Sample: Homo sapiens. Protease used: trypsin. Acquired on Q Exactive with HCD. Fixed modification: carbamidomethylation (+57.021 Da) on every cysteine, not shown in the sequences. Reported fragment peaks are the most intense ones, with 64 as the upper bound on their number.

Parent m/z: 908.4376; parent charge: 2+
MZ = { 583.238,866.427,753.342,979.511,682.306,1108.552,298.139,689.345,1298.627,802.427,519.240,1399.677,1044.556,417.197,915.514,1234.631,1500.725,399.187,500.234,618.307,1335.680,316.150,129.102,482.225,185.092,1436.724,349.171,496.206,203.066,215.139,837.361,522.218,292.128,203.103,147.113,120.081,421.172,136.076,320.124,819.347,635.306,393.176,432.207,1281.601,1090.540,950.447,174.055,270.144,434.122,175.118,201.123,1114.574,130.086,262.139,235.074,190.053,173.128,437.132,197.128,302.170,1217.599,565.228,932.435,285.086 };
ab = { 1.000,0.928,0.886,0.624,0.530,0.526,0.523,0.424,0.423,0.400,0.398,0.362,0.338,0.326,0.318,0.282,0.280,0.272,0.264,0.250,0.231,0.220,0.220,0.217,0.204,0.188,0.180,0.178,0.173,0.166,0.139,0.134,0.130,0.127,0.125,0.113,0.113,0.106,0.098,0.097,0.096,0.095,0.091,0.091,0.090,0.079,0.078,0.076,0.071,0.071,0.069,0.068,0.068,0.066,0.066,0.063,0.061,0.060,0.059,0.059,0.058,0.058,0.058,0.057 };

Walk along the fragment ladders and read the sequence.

The precursor appears at m/z 908.4376 with charge 2+; its neutral mass is 1814.861 Da.

y ladder, starting at 19.018 for water plus a proton, read from the C-terminus:
y1 147.113: +128.095 = K
y2 262.139: +115.026 = D
y3 349.171: +87.032 = S
y4 496.206: +147.035 = M(+15.99)
y5 583.238: +87.032 = S
y6 682.306: +99.068 = V
y7 753.342: +71.036 = A
y8 866.427: +113.085 = L/I
y9 979.511: +113.084 = L/I
y10 1108.552: +129.041 = E
y11 1298.627: +190.075 = W(+3.99)
y12 1399.677: +101.050 = T
y13 1500.725: +101.048 = T
Subtract the last y ion from the whole peptide (MH+): 315.14 = a gap of unknown composition

b series, reading in from the N-terminus, initial value a proton (1.007):
b2 203.066: +202.059 = a gap that fits A + M, or D + S (order open)
b3 316.150: +113.084 = L/I
b4 417.197: +101.047 = T
b 837.361: +420.164 = a gap of unknown composition
b 950.447: +113.086 = L/I

Sequence with mass gaps: {202.059}LTTW[Trp->Kynurenin]ELLAVSM[Oxidation]SDK. L is written for L/I.

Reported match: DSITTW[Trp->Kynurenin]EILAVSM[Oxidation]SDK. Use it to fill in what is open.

DS weighs 202.059, for the gap of 202.059.
Total: 1814.861 Da calculated, 1814.861 Da from the precursor.

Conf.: high
Ion assignments: 129.102 (y1-18), 130.086 (y1-17), 147.113 (y1), 173.128 (int SI-28), 185.092 (int TT-18), 197.128 (int IT-18), 201.123 (int SI), 203.066 (b2), 203.103 (int TT), 215.139 (int IT), 235.074 (int SM[Oxidation]), 262.139 (y2), 292.128 (int TW[Trp->Kynurenin]), 298.139 (b3-18), 302.170 (int SIT), 316.150 (b3), 320.124 (int W[Trp->Kynurenin]E), 349.171 (y3), 393.176 (int TTW[Trp->Kynurenin]), 399.187 (b4-18), 417.197 (b4), 421.172 (int TW[Trp->Kynurenin]E), 432.207 (y4-64), 437.132 (int SM[Oxidation]SD), 496.206 (y4), 500.234 (b5-18), 519.240 (y5-64), 522.218 (int TTW[Trp->Kynurenin]E), 565.228 (y5-18), 583.238 (y5), 618.307 (y6-64), 682.306 (y6), 689.345 (y7-64), 753.342 (y7), 802.427 (y8-64), 819.347 (b7-18), 837.361 (b7), 866.427 (y8), 915.514 (y9-64), 932.435 (b8-18), 950.447 (b8), 979.511 (y9), 1044.556 (y10-64), 1090.540 (y10-18), 1108.552 (y10), 1234.631 (y11-64), 1281.601 (y11-17), 1298.627 (y11), 1335.680 (y12-64), 1399.677 (y12), 1436.724 (y13-64), 1500.725 (y13)